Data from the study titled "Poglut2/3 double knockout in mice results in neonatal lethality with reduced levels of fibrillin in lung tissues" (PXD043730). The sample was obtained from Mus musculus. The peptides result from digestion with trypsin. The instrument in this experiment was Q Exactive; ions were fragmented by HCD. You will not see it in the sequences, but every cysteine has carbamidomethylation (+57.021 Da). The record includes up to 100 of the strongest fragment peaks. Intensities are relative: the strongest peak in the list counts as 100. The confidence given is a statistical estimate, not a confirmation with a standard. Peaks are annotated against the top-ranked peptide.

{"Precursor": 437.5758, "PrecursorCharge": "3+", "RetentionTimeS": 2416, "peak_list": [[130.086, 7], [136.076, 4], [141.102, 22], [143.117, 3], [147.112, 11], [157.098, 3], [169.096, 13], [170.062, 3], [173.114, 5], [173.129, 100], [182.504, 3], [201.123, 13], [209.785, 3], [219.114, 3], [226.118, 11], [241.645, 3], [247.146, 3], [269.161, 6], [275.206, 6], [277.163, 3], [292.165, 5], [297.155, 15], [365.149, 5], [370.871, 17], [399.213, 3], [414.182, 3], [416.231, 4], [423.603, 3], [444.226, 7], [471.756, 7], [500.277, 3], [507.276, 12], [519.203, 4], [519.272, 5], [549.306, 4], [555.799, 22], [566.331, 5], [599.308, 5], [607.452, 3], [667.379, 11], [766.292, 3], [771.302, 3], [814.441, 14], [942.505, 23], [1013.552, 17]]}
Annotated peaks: y1 at 147.112, y2 at 275.206, y4 at 566.331, y5 at 667.379, y6 at 814.441, y8 at 942.505, y8^2+ at 471.756, y9 at 1013.552, y9^2+ at 507.276, y10^2+ at 555.799, y10^3+ at 370.871, b2 at 201.123, y1-NH3 at 130.086, y4-NH3 at 549.306, y6-NH3^2+ at 399.213, a2 at 173.129, int. PA-CO at 141.102, int. PA at 169.096, int. AF at 219.114, int. PAG at 226.118, int. YK at 292.165, int. PAGA at 297.155, int. PAGAF at 444.226, imm(Y) at 136.076
Call: SIPAGAFTQYKK (0.99)
Modifications: none | Chemical formula: C61H95N15O17 | Calculated mass: 1309.7030 Da | Mass error: +1.9 ppm | Bond coverage: 8 of 11 | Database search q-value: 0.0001 | Species: Mus musculus | Order not shown by the fragments: S1-I2, G5-A6, Q9-Y10